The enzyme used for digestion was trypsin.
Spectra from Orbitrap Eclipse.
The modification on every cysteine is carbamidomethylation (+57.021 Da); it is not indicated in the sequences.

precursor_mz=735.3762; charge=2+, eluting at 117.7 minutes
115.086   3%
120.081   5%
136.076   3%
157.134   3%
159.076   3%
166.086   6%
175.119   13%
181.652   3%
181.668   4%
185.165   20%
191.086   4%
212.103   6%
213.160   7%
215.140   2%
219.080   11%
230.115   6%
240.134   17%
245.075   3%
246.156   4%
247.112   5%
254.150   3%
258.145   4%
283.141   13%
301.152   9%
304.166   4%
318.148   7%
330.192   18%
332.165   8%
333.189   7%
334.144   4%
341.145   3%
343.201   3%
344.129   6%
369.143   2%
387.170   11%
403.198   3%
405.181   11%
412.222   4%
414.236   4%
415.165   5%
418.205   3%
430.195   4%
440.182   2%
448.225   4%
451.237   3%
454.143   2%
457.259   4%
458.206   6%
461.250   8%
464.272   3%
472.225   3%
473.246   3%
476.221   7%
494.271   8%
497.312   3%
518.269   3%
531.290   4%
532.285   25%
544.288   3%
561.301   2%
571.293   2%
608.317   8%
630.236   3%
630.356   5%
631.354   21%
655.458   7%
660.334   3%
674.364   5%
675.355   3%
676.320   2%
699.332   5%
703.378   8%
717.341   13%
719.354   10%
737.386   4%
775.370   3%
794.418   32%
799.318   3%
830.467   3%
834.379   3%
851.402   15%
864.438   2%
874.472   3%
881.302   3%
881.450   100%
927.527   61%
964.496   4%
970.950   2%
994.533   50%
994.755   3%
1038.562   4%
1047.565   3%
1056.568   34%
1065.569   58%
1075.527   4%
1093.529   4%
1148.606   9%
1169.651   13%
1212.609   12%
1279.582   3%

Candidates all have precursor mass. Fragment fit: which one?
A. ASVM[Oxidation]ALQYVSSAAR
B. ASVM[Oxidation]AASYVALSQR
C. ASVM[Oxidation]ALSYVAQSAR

Candidate C.

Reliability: 0.99
What each peak is:
immonium Y: 136.08
b2: 159.08
y1: 175.12
internal M[Oxidation]A-CO: 191.09
internal M[Oxidation]A: 219.08
b3-H2O: 240.13
y2: 246.16
internal VM[Oxidation]: 247.11
b3: 258.15
internal VM[Oxidation]A: 318.15
internal M[Oxidation]AL: 332.17
y3: 333.19
internal SVM[Oxidation]: 334.14
b4-H2O: 387.17
b4: 405.18
b5-CH4SO: 412.22
a5: 448.23
b5-H2O: 458.21
y4: 461.25
b5: 476.22
y5: 532.29
b6-H2O: 571.29
y6: 631.35
p-CH4SO++: 703.38
y7: 794.42
b9-CH4SO: 874.47
y8: 881.45
y9: 994.53
y10-H2O: 1047.57
y10: 1065.57
y11-CH4SO: 1148.61
y11: 1212.61
Likely interfering peptide: AASAIEPTVNVIER (2+, m/z 735.40): b3 230.12, b4 301.15, b5 414.24, y5 630.36, y8 927.53, y9 1056.57, y10 1169.65